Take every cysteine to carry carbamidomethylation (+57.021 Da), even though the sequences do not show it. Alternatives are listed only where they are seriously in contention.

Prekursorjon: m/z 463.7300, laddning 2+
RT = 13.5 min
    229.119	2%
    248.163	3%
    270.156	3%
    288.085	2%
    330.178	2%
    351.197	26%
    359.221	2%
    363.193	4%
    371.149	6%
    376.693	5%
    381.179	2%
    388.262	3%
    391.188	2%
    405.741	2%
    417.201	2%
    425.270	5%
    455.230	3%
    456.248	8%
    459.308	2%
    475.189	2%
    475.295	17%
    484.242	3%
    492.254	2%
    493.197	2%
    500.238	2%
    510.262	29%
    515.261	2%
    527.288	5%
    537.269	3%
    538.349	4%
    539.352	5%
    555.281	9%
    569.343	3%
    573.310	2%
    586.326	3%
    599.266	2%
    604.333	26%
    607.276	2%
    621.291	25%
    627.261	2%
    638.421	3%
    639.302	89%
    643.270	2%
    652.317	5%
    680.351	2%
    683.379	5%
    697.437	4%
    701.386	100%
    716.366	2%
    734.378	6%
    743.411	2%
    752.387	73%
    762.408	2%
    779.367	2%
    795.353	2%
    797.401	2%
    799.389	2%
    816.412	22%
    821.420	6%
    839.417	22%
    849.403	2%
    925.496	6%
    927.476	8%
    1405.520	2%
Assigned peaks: y2 248.16 | y3 363.19 | y4 510.26 | y5 639.30 | y6 752.39 | y6^2 376.69 | y7 839.42 | b4 417.20 | y4-18 492.25 | y5-18 621.29 | y6-18 734.38 | y7-18 821.42 | EFDT internal 493.20
Assignment: SSIEFDTK (high)
Modifications: none | Formula: C40H63N9O16 | Mass error: +6.7 ppm | Matched intensity: 45% | Backbone bonds with an ion: 6 of 7 | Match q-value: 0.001 | Precursor neutral mass: 925.445 Da | Residues the ladder does not order: T7-K8

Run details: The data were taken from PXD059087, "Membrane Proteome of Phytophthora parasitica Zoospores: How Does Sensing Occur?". The sample analysed here came from Phytophthora nicotianae. Sample details: material: zoospore flagella membrane fraction; time: zoospore stage; medium: V8 liquid medium, then 2% water agar for 7 days, zoospores released in water; extract: membrane-enriched (Mem-PER), SDS-PAGE gel band in-gel tryptic digest. Enzyme used for proteolysis: trypsin. Data were collected on timsTOF Pro.